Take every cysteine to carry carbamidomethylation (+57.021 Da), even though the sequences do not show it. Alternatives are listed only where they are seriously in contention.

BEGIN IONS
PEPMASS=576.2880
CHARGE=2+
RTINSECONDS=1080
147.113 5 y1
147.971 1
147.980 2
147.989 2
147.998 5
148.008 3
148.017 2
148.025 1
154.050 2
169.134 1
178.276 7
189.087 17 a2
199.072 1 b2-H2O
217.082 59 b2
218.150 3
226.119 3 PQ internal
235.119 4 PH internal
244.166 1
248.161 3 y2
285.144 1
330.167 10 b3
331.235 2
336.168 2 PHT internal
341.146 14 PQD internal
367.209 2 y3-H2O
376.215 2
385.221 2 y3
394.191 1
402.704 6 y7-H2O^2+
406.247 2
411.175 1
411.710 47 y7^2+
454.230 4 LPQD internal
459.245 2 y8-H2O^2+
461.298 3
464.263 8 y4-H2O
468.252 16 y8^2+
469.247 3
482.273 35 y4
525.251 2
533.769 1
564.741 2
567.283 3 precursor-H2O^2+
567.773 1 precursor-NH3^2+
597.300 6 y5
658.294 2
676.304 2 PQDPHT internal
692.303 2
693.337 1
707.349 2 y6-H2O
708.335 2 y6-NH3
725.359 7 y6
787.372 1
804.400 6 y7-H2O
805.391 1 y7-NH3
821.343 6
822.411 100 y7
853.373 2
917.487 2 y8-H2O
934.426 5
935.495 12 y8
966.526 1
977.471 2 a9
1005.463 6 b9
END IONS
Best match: SELPQDPHTK [0.99]
Modifications: none
Molecular formula: C49H78N14O18
Calculated mass: 1150.5619 Da
Mass error: -0.4 ppm
Bond coverage: 8 of 9
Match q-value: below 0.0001
Organism: Homo sapiens
Precursor neutral mass: 1150.561 Da

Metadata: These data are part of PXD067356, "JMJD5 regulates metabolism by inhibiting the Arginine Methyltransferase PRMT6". The study's record names Homo sapiens and Mus musculus. The sample: genotype: JMJD5 wild type. enzyme=trypsin. Acquisition: HCD on Orbitrap Fusion Lumos.